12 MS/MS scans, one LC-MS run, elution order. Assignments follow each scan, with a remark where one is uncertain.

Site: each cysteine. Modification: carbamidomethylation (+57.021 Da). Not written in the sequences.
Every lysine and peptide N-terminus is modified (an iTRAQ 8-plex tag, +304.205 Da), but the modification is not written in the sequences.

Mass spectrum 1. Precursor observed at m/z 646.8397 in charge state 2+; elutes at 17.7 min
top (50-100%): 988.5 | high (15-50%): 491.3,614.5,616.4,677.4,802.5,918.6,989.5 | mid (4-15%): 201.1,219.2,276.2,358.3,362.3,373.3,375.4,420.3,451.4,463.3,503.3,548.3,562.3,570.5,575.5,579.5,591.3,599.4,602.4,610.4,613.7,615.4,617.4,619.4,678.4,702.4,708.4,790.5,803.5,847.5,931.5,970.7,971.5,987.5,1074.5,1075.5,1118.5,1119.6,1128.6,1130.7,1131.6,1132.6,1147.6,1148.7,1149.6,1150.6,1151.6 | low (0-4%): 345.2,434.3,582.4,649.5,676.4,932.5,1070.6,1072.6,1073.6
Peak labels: 375.4 (y3) | 503.3 (y5) | 616.4 (y6) | 373.3 (y7(2+)) | 802.5 (y8) | 931.5 (y9) | 362.3 (b1) | 491.3 (b2) | 548.3 (b3) | 677.4 (b4) | 790.5 (b5) | 847.5 (b6) | 918.6 (b7) | 1118.5 (b9) | 358.3 (y3-17) | 599.4 (y6-17) | 463.3 (a2) | 649.5 (a4) | 617.4 (y6 13C) | 678.4 (b4 13C) | 803.5 (y8 13C) | 932.5 (y9 13C) | 1119.6 (b9 13C)
Sequence: GEGQ[Deamidated]LGAAER, probability 0.99
Explained intensity: 40%; From protein: Elongation factor 2 (Eef2, P05197)

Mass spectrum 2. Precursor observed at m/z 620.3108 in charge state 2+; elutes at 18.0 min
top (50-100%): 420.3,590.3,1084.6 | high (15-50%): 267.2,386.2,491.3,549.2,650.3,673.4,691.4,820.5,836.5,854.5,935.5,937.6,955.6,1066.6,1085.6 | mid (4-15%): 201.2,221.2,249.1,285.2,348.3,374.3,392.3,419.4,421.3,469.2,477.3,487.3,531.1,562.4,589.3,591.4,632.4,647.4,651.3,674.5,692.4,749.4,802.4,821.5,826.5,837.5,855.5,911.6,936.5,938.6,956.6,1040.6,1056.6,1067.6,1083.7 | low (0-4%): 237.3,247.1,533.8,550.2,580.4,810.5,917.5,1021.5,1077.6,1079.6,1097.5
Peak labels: 285.2 (y2) | 386.2 (y3) | 549.2 (y4) | 650.3 (y5) | 749.4 (y6) | 820.5 (y7) | 420.3 (b1) | 491.3 (b2) | 590.3 (b3) | 691.4 (b4) | 854.5 (b5) | 955.6 (b6) | 1084.6 (b7) | 267.2 (y2-18) | 632.4 (y5-18) | 802.4 (y7-18) | 673.4 (b4-18) | 836.5 (b5-18) | 937.6 (b6-18) | 1066.6 (b7-18) | 392.3 (a1) | 562.4 (a3) | 826.5 (a5) | 1056.6 (a7) | 421.3 (b1 13C) | 550.2 (y4 13C) | 591.4 (b3 13C) | 651.3 (y5 13C) | 674.5 (b4-18 13C) | 692.4 (b4 13C) | 821.5 (y7 13C) | 855.5 (b5 13C) | 938.6 (b6-18 13C) | 956.6 (b6 13C) | 1067.6 (b7-18 13C) | 1085.6 (b7 13C)
Sequence: DAVTYTEH, probability 0.99
Explained intensity: 79%; From protein: Histone H4 (H4c2, P62804)

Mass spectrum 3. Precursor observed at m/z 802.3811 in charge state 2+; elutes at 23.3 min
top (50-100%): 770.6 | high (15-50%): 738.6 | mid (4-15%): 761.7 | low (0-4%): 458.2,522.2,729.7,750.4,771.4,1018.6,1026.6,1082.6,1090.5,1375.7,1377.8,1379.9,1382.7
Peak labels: 522.2 (y4) | 1082.6 (b7)
Sequence: EGM[Dioxidation]SIVEAM[Oxidation]ER, probability 0.40; else anything else, probability 0.60

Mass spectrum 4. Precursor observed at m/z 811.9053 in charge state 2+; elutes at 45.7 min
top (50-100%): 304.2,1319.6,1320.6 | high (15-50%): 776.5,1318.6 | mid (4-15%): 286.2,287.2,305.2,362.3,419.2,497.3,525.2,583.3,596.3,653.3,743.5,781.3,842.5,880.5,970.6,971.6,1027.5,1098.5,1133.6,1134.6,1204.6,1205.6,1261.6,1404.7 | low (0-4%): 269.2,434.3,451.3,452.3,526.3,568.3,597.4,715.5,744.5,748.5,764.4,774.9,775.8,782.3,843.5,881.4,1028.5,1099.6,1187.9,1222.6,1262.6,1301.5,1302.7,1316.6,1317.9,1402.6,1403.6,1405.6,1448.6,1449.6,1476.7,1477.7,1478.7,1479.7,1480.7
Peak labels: 304.2 (y2) | 419.2 (y3) | 653.3 (y5) | 781.3 (y6) | 880.5 (y7) | 1027.5 (y8) | 1098.5 (y9) | 1261.6 (y10) | 362.3 (b1) | 525.2 (b2) | 596.3 (b3) | 743.5 (b4) | 842.5 (b5) | 970.6 (b6) | 1133.6 (b7) | 1204.6 (b8) | 1319.6 (b9) | 1448.6 (b10) | 286.2 (y2-18) | 287.2 (y2-17) | 764.4 (y6-17) | 1302.7 (b9-17) | 497.3 (a2) | 568.3 (a3) | 715.5 (a4) | 526.3 (b2 13C) | 597.4 (b3 13C) | 744.5 (b4 13C) | 782.3 (y6 13C) | 843.5 (b5 13C) | 881.4 (y7 13C) | 971.6 (b6 13C) | 1028.5 (y8 13C) | 1099.6 (y9 13C) | 1134.6 (b7 13C) | 1205.6 (b8 13C) | 1262.6 (y10 13C) | 1320.6 (b9 13C) | 1449.6 (b10 13C)
Sequence: GYAFVQYAN[Deamidated]ER, probability 0.99
Explained intensity: 79%

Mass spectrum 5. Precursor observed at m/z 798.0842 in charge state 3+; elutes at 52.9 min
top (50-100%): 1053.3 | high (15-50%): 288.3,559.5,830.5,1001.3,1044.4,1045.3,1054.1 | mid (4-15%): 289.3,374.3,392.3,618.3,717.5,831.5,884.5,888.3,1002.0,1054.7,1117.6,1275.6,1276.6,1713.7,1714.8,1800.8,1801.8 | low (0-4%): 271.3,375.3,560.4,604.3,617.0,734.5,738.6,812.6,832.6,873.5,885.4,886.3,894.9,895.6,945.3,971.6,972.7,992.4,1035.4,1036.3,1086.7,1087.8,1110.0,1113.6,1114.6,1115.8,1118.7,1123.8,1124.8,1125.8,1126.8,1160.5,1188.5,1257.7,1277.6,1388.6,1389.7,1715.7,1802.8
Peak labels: 288.3 (y2) | 734.5 (y5) | 1117.6 (y9) | 559.5 (y9(2+)) | 617.0 (y10(2+)) | 738.6 (y13(2+)) | 888.3 (y16(2+)) | 1001.3 (y18(2+)) | 392.3 (b1) | 618.3 (b3) | 717.5 (b4) | 830.5 (b5) | 1160.5 (b9) | 1275.6 (b10) | 1053.3 (b17(2+)) | 271.3 (y2-17) | 604.3 (y4-17) | 971.6 (y7-18) | 1044.4 (b17-18(2+) or b17-17(2+)) | 831.5 (b5 13C) | 972.7 (y7-18 13C) | 1118.7 (y9 13C) | 1276.6 (b10 13C)
Sequence: SPEVLSGGEDGAVRLW[Dioxidation]DLR, probability 0.85; else anything else, probability 0.15
Explained intensity: 65%

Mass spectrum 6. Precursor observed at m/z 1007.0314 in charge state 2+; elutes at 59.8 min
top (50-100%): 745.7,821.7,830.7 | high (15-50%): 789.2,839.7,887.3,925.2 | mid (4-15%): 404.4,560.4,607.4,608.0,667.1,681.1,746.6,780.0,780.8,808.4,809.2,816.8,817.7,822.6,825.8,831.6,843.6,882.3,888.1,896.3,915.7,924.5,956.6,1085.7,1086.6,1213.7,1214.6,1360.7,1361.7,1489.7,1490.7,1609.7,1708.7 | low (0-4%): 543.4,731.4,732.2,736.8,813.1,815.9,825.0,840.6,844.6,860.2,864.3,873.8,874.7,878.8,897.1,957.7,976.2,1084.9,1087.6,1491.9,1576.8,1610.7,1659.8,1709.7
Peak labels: 1609.7 (y14) | 404.4 (b1) | 560.4 (b2) | 843.6 (b5) | 956.6 (b6) | 1085.7 (b7) | 1213.7 (b8) | 607.4 (b8(2+)) | 1360.7 (b9) | 681.1 (b9(2+)) | 1489.7 (b10) | 745.7 (b10(2+)) | 1576.8 (b11) | 789.2 (b11(2+)) | 839.7 (b12(2+)) | 896.3 (b13(2+)) | 924.5 (b14(2+)) | 543.4 (b2-17) | 1659.8 (b12-18) | 887.3 (b13-18(2+)) | 844.6 (b5 13C) | 957.7 (b6 13C) | 1086.6 (b7 13C) | 1214.6 (b8 13C) | 1361.7 (b9 13C) | 1490.7 (b10 13C) | 1610.7 (y14 13C)
Sequence: VRPGELEQFESTIGF, probability 0.99
Explained intensity: 45%; From protein: Erythrocyte membrane protein band 4.1-like 2 (Epb41l2, A0A0G2K162)

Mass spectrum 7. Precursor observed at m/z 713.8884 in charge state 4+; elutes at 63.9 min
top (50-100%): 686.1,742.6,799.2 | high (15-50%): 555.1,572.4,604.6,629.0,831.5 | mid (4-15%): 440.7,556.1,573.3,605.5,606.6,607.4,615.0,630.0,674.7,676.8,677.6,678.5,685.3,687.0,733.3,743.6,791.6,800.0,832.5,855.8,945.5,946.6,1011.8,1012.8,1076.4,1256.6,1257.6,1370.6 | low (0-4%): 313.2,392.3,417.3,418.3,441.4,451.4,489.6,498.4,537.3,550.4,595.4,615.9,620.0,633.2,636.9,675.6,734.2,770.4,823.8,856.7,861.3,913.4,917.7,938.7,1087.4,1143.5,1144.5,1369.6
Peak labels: 451.4 (y1) | 607.4 (y2) | 604.6 (y8(2+)) | 686.1 (y9(2+)) | 742.6 (y10(2+)) | 799.2 (y11(2+)) | 855.8 (y12(2+)) | 1011.8 (y15(2+)) | 674.7 (y15(3+)) | 392.3 (b1) | 831.5 (b4) | 945.5 (b5) | 1143.5 (b7) | 572.4 (b7(2+)) | 1256.6 (b8) | 629.0 (b8(2+)) | 1369.6 (b9) | 685.3 (b9(2+)) | 537.3 (b2-18) | 555.1 (y7(2+) or b2) | 832.5 (b4 13C) | 946.6 (b5 13C) | 1144.5 (b7 13C)
Sequence: SYFENT[Dehydrated]DILIYVIDSADRK, probability 0.70; else SYFENTD[Dehydrated]ILIYVIDSADRK, probability 0.20
From protein: ADP-ribosylation factor-like protein 3 (Arl3, P37996)

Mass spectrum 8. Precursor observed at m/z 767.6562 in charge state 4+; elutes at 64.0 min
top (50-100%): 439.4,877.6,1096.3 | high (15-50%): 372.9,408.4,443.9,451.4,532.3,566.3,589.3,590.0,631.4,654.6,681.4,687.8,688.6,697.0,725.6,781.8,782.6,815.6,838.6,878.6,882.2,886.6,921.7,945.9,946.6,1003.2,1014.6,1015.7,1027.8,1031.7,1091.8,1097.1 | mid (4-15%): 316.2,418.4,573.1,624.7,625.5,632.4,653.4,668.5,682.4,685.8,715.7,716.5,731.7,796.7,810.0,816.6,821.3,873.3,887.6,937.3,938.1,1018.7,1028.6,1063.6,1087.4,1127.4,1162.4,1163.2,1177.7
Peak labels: 451.4 (y1) | 566.3 (y2) | 681.4 (y3) | 877.6 (y5) | 439.4 (y5(2+)) | 624.7 (y8(2+)) | 668.5 (y9(2+)) | 725.6 (y10(2+)) | 781.8 (y11(2+)) | 838.6 (y12(2+)) | 882.2 (y13(2+)) | 945.9 (y14(2+)) | 1027.8 (y15(2+)) | 1091.8 (y16(2+)) | 1162.4 (y18(2+)) | 418.4 (b1) | 532.3 (b2) | 631.4 (b3) | 316.2 (b3(2+)) | 815.6 (b5) | 886.6 (b6) | 1014.6 (b7) | 1177.7 (b8) | 653.4 (b9(2+)) | 810.0 (b12(2+)) | 1096.3 (b17(2+)) | 1018.7 (y15-18(2+)) | 632.4 (b3 13C) | 682.4 (y3 13C) | 816.6 (b5 13C) | 878.6 (y5 13C) | 887.6 (b6 13C) | 1015.7 (b7 13C)
Sequence: INVLAAQYQSLLNSYGEPVDDK with a sodium ion in place of a proton (+21.982 Da) (unlocalised), probability 0.90
From protein: Dynamin-1-like protein (Dnm1l, O35303)

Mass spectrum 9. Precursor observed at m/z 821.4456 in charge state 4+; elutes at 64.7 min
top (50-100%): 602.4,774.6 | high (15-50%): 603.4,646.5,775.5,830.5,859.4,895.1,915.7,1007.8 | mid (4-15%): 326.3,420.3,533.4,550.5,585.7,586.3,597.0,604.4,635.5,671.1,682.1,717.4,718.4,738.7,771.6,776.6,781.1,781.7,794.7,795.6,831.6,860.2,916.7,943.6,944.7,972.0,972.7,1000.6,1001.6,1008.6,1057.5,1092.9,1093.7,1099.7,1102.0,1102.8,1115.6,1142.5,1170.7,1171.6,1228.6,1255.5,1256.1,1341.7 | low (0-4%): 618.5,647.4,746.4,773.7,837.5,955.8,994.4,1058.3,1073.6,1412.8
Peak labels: -
Sequence: not identified

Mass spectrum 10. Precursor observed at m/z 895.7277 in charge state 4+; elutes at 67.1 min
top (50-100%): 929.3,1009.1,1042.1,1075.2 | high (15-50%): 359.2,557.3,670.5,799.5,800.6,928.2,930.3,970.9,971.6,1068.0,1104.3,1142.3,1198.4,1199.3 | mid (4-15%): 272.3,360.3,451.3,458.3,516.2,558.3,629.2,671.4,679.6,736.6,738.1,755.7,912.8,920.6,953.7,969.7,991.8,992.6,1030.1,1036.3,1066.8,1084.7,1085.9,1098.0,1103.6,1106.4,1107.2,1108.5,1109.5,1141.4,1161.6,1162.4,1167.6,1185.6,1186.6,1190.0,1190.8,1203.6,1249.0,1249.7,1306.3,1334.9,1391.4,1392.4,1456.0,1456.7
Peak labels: 272.3 (y2) | 359.2 (y3) | 458.3 (y4) | 557.3 (y5) | 670.5 (y6) | 799.5 (y7) | 912.8 (y8) | 969.7 (y9) | 1084.7 (y10) | 1185.6 (y11) | 953.7 (b5) | 929.3 (b12(2+)) | 1106.4 (b15(2+)) | 1141.4 (b16(2+)) | 1198.4 (b17(2+)) | 1306.3 (b19(2+)) | 1334.9 (b20(2+)) | 1391.4 (b21(2+)) | 1456.0 (b22(2+)) | 1066.8 (b6 or y10-18) | 360.3 (y3 13C) | 558.3 (y5 13C) | 671.4 (y6 13C) | 800.6 (y7 13C) | 1186.6 (y11 13C)
Sequence: TW[Dioxidation]ELSLYELQRTPQEAITDGLEIVVSPR, probability 0.80; else anything else, probability 0.20

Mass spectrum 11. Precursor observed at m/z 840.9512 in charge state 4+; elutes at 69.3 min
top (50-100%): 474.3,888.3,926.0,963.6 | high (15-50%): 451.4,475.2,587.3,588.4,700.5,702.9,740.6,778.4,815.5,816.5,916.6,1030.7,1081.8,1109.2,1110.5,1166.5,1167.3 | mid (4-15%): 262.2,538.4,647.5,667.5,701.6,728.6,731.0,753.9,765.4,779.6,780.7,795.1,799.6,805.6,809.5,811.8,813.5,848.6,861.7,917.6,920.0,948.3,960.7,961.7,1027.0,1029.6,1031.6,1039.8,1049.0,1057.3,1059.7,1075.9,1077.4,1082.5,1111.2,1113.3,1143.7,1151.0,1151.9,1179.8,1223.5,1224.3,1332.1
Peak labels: 262.2 (y2) | 474.3 (y4) | 587.3 (y5) | 700.5 (y6) | 815.5 (y7) | 916.6 (y8) | 1029.6 (y9) | 765.4 (y17(3+)) | 1110.5 (b13(2+)) | 1223.5 (b15(2+)) | 1081.8 (y16-18(2+)) | 475.2 (y4 13C) | 588.4 (y5 13C) | 917.6 (y8 13C)
Sequence: QQCLM[Dioxidation]ALDTFKELLITDLLPDSR, probability 0.35; else anything else, probability 0.65

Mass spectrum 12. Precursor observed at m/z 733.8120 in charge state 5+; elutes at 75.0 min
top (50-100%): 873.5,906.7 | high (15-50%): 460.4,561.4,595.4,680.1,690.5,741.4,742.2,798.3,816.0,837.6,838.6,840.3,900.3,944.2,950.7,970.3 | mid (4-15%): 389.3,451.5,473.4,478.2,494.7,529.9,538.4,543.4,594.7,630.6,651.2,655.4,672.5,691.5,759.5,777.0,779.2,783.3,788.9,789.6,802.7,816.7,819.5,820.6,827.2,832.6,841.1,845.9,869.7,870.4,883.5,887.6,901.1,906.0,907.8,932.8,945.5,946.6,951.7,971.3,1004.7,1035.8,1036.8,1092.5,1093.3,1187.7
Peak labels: 451.5 (y1) | 595.4 (y3) | 1004.7 (y7) | 741.4 (y12(2+)) | 883.5 (y15(2+)) | 869.7 (y22(3+)) | 832.6 (b5) | 945.5 (b6) | 1187.7 (b8) | 950.7 (b14(2+)) | 1035.8 (b16(2+)) | 1092.5 (b17(2+)) | 970.3 (b15-18(2+)) | 946.6 (b6 13C)
Sequence: ELEGVILELQEQLTGLIPGDHAPLAQGSK selected as M+1, probability 0.75; else ELEGVILELQEQ[Deamidated]LTGLIPGDHAPLAQGSK, probability 0.10; else anything else, probability 0.15

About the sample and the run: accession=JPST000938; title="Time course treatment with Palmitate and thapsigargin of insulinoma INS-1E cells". The sample was taken from Rattus rattus. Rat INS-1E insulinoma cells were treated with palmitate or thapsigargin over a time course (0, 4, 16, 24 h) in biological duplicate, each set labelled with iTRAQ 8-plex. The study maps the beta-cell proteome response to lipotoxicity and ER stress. Sample conditions: material: INS-1E insulinoma cells; strain: INS-1E. Proteolysis: trypsin. The spectra come from LTQ Orbitrap Velos, and fragmentation was by CID. Fragment tolerance: 0.5 m/z.